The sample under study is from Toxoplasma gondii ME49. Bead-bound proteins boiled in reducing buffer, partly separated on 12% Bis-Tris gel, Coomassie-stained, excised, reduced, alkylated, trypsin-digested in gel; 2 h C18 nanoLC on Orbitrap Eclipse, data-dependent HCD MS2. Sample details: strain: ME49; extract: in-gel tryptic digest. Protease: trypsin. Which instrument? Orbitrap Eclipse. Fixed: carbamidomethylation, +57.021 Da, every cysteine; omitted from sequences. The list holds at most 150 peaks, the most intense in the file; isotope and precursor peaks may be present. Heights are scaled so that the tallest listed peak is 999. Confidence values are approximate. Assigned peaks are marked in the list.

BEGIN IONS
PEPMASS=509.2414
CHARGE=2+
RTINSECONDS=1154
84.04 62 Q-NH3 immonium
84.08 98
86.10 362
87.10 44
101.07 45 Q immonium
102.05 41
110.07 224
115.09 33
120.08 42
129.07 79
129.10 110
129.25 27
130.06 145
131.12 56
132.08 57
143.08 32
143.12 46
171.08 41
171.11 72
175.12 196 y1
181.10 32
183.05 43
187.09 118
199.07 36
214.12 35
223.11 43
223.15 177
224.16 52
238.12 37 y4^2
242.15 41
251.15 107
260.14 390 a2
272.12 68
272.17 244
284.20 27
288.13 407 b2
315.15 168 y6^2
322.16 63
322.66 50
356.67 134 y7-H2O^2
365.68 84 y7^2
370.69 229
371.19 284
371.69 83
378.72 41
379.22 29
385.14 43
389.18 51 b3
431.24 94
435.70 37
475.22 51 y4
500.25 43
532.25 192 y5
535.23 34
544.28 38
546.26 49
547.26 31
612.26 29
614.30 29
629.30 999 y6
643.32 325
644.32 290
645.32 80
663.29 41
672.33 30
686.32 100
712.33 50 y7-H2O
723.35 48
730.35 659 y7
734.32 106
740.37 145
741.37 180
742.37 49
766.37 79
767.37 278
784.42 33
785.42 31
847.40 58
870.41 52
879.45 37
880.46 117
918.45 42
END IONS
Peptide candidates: {"TWTPGQGDR": 0.99}
Chemical formula: C43H64N14O15
Mass error: +0.7 ppm
Intensity explained: 38%
Backbone bonds with an ion: 5 of 8
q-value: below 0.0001
Protein match: C3H1-type domain-containing protein (TGME49_308870, A0A125YG75)
Location: 615-623
Observed mass: 1016.468 Da
Residues the ladder does not order: T1-W2, Q6-D8